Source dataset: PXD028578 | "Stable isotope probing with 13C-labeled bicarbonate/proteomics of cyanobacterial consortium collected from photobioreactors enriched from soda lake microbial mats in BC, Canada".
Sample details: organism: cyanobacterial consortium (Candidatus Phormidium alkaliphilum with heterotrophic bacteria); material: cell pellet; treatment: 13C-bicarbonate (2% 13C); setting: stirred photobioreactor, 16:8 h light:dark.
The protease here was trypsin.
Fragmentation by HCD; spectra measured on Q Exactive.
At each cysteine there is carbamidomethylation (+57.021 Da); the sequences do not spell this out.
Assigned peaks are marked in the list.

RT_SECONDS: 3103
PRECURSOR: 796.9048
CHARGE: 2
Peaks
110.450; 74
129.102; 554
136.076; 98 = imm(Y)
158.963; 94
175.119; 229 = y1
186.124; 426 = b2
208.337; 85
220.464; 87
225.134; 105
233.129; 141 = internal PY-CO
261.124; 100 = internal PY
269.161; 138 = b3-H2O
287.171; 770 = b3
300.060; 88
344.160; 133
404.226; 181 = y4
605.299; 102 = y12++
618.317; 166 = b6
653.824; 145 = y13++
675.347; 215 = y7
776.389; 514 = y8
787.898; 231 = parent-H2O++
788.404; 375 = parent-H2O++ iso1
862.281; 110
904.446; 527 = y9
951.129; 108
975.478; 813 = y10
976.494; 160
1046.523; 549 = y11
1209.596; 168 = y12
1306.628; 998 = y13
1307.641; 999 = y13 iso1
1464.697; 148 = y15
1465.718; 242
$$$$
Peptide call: KGTPYAAQTAAESAAR
Match confidence: 0.99
Modifications: none
Formula: C67H109N21O24
Monoisotopic mass: 1591.7954 Da
Precursor mass error: -0.2 ppm
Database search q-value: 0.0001
Precursor neutral mass: 1591.795 Da
Order not fixed by the main ion series: A10-E12, S13-A15